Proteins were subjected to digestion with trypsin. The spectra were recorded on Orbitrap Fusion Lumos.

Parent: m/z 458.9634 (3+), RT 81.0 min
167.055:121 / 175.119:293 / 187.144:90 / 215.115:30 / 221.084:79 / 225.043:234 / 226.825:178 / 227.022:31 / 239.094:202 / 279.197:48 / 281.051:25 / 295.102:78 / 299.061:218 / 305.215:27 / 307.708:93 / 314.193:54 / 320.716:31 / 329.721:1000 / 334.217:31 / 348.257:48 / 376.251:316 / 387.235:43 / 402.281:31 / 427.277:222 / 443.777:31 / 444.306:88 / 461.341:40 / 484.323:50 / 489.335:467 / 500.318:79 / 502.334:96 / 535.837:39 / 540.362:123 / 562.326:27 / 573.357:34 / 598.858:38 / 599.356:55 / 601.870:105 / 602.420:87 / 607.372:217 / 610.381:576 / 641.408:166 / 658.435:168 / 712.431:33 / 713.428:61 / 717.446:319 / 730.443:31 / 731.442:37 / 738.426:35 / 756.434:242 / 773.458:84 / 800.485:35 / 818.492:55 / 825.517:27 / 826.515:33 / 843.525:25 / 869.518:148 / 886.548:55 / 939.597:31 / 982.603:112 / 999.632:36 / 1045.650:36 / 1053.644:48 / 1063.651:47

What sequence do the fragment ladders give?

Precursor record: m/z 458.9634 | charge 3+ | neutral mass 1373.868 Da.

y ladder, read from the C-terminal end, beginning with water plus a proton (19.018):
y1 175.119: +156.101 = R
y3 444.306: +269.187 = a gap, perhaps L/I + R
y5 658.435: +214.129 = a gap, perhaps L/I + T
y6 773.458: +115.023 = D
y7 886.548: +113.090 = L/I
y8 999.632: +113.084 = L/I
Delta mass, final y ion to intact peptide (MH+): 375.24 = A with the terminal +304.21

Start at 1.007 (a proton) and follow the b series from the N-terminus:
b1 376.251: +375.244 = A with the terminal +304.21
b2 489.335: +113.084 = L/I
b3 602.420: +113.085 = L/I
b4 717.446: +115.026 = D
b5 818.492: +101.046 = T

Across the two ladders, b 818.492 to the complement of y 444.306: 113.08 = L/I

Combined: [TMTpro]-ALLDTL[gap 269.187]R. These steps give only the mass of each gap. I and L are not distinguished.

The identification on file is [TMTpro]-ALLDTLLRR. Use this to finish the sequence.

269.187 Da is LR, whose residues add up to 269.185.
Peptide mass: 1373.868 Da (calculated).

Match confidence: 99%
Annotation: 175.119 y1 | 444.306 y3 | 279.197 y4++ | 658.435 y5 | 329.721 y5++ | 773.458 y6 | 387.235 y6++ | 886.548 y7 | 443.777 y7++ | 999.632 y8 | 500.318 y8++ | 376.251 b1 | 489.335 b2 | 602.420 b3 | 717.446 b4 | 818.492 b5 | 314.193 y2-NH3 | 427.277 y3-NH3 | 540.362 y4-NH3 | 641.408 y5-NH3 | 320.716 y5-H2O++ | 756.434 y6-NH3 | 869.518 y7-NH3 | 982.603 y8-NH3 | 800.485 b5-H2O | 348.257 a1 | 461.341 a2 | 484.323 internal-TLLR | 305.215 intact tag